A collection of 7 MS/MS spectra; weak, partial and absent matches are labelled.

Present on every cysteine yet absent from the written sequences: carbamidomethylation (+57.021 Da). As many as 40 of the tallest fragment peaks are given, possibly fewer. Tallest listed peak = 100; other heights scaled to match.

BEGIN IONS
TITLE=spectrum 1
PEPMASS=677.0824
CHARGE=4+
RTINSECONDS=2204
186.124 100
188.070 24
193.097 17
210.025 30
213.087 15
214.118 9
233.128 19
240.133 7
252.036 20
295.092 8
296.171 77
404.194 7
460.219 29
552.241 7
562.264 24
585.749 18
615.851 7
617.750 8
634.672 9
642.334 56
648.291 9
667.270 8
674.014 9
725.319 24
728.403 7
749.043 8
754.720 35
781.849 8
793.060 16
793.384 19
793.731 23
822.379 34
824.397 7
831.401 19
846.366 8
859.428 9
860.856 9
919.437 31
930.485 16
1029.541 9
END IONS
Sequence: NVDDGTSDRQYSHALVAGIDRYPR
Reliability: good, 90%
Modified residues: none | Error: +1.9 ppm | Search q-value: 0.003
Assignments: 186.124 = a2 | 296.171 = y4(2+) | 754.720 = y20(3+) | 831.401 = y22(3+) | 793.060 = y21(3+) | 930.485 = y8-NH3 | 1029.541 = y9-NH3 | 214.118 = b2 | 634.672 = y16(3+) | 617.750 = b11-NH3(2+) | 615.851 = y11(2+)

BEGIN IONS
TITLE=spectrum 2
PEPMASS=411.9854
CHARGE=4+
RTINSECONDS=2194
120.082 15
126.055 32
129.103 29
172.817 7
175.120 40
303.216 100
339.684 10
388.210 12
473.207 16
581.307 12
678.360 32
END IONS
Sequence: LKVFDGIPPPYDKR
Reliability: good, 90%
Modified residues: none | Error: +5.4 ppm | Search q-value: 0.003
Assignments: 303.216 = y2 | 175.120 = y1 | 678.360 = y5 | 473.207 = int PPYD | 120.082 = imm. F | 581.307 = y4 | 388.210 = y6(2+) | 339.684 = y5(2+)

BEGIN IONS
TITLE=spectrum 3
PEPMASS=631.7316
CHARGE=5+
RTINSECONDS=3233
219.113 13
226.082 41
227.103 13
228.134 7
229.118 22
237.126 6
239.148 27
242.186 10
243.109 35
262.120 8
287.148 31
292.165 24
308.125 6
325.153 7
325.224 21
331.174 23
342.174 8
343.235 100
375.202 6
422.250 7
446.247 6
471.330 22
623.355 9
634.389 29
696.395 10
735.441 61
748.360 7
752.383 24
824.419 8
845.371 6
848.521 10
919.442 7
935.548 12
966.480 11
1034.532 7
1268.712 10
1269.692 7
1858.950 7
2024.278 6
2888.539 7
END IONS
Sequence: AFNQVEIKPEM[Oxidation]IGHYLGEFSITYKPVK
Reliability: good, 90%
Modified residues: oxidation on M11 | Error: +0.2 ppm | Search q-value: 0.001
Assignments: 343.235 = y3 | 735.441 = y6 | 634.389 = y5 | 471.330 = y4 | 325.224 = y3-H2O | 219.113 = b2 | 935.548 = y8 | 848.521 = y7 | 1268.712 = y11

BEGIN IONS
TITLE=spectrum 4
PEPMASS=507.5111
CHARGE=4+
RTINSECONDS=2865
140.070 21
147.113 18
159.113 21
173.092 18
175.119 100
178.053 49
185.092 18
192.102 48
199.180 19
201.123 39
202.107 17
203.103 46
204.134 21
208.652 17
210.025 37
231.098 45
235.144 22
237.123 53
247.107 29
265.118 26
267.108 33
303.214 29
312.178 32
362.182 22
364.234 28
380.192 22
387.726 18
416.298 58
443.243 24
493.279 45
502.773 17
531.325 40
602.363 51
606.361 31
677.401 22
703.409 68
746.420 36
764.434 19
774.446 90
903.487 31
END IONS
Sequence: DKVGEVTYVELFKDAEGK
Reliability: tentative, 60%
Assignments: 192.102 = b4-NH3(2+) | 204.134 = y2 | 147.113 = y1

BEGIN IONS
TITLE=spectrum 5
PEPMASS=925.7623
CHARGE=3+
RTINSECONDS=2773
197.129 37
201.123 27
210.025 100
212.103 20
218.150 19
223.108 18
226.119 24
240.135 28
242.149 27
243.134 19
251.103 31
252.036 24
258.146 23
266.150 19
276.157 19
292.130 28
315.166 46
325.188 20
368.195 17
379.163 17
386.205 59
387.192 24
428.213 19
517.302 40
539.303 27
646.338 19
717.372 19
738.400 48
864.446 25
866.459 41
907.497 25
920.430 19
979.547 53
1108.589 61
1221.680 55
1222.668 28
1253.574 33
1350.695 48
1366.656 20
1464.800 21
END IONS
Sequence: AGYSPVIDCHTAHITCQFAELQEK
Reliability: good, 90%
Modified residues: only the fixed ones | Error: -5.1 ppm | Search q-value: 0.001
Assignments: 386.205 = y3-H2O | 315.166 = y5-NH3(2+) | 517.302 = y4 | 1253.574 = y10 | 292.130 = b3 | 864.446 = y7 | 387.192 = y3-NH3 | 258.146 = y2-H2O | 1366.656 = y11 | 646.338 = y5 | 276.157 = y2 | 717.372 = y6 | 379.163 = b4

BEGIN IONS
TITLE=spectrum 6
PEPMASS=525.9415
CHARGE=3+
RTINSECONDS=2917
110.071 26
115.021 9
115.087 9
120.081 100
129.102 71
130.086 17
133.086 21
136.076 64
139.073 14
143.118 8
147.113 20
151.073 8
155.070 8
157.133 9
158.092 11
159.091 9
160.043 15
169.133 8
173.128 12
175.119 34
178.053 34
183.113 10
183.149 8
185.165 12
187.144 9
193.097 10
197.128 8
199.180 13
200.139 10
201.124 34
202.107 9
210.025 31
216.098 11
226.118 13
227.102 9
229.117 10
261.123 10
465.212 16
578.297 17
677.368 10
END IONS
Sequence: DLSQIGDAVVISCAK
Reliability: good, 90%
Modified residues: only the fixed ones | Error: +3.3 ppm | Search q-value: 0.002
Assignments: 129.102 = y1-H2O | 201.124 = a2 | 147.113 = y1 | 578.297 = y5 | 130.086 = y1-NH3 | 465.212 = y4 | 677.368 = y6 | 229.117 = b2 | 200.139 = y2-H2O

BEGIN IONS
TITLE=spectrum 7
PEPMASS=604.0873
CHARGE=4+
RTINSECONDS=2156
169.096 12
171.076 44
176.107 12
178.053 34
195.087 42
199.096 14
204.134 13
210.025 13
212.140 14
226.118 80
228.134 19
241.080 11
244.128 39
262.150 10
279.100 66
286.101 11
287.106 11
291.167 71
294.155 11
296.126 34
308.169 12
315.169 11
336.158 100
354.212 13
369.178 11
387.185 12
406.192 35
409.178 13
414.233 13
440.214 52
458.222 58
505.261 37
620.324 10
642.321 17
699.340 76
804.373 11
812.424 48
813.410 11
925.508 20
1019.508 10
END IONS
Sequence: [Acetyl]-TDKAPQKTHLNIVIIGHVDSGK
Reliability: good, 90%
Modified residues: acetylation on the N-terminus | Error: +3.1 ppm | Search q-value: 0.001 | From protein: Elongation factor 1-alpha (P17506) | Residues: 2-23
Assignments: 226.118 = int PQ | 699.340 = y7 | 291.167 = y3 | 458.222 = b4 | 440.214 = b4-H2O | 812.424 = y8 | 195.087 = y4-NH3(2+) | 244.128 = y5-H2O(2+) | 505.261 = y5 | 406.192 = y4 | 925.508 = y9 | 228.134 = int LN | 642.321 = y6 | 354.212 = int PQK | 204.134 = y2 | 387.185 = b3 | 308.169 = int IGH | 169.096 = int AP | 294.155 = int GHV | 369.178 = b3-H2O | 241.080 = b2-H2O

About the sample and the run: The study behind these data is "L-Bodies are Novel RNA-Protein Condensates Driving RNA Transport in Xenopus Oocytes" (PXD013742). Sample organism: Xenopus laevis. The study isolates L-bodies, RNA-protein condensates involved in RNA localization in Xenopus oocytes, and characterizes their proteome. Cross-linked stage II oocyte lysate was separated by size-exclusion chromatography, and void-volume fraction pools were immunoprecipitated with antibodies against an hnRNP protein or Staufen, or with control IgG, for LC-MS/MS. Digestion enzyme: trypsin. Run on Q Exactive.